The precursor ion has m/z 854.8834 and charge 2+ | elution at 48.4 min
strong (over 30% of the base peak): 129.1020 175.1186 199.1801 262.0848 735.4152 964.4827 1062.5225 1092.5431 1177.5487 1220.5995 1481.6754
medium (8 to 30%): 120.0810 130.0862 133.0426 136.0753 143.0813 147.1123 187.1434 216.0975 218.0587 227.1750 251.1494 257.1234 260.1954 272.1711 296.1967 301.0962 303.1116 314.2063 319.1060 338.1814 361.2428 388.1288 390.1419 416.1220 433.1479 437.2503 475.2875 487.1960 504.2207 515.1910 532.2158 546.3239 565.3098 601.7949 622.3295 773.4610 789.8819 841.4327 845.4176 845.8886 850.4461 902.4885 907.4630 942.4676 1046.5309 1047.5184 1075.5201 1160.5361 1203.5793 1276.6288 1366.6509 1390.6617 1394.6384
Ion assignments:
- y1+, 147.11
- y2+, 260.20
- y3+, 361.24
- y4+, 475.29
- y5+, 546.32
- y8+, 902.49
- y9+, 1062.52
- y10+, 1177.55
- y11+, 1276.63
- y12+, 1390.66
- b2+, 218.06
- b3+, 319.11
- b4+, 433.15
- b5+, 532.22
- y1-H2O+, 129.10
- y1-NH3+, 130.09
- b3-H2O+, 301.10
- b4-NH3+, 416.12
- b5-NH3+, 515.19
- a1+, 133.04
- a5+, 504.22
Matches:
1. C(cam)GTNVDC(cam)ENLANTLK | 99%
Modifications: carbamidomethylation on C1 and carbamidomethylation on C7
Molecular formula: C67H113N21O27S2
Monoisotopic mass: 1707.7556 Da
Error: -2.0 ppm
Bonds covered: 11 of 14
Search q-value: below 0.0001

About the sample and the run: The sample was taken from Nasonia vitripennis. The digest was prepared with trypsin. Tandem mass spectra were obtained on Q Exactive HF.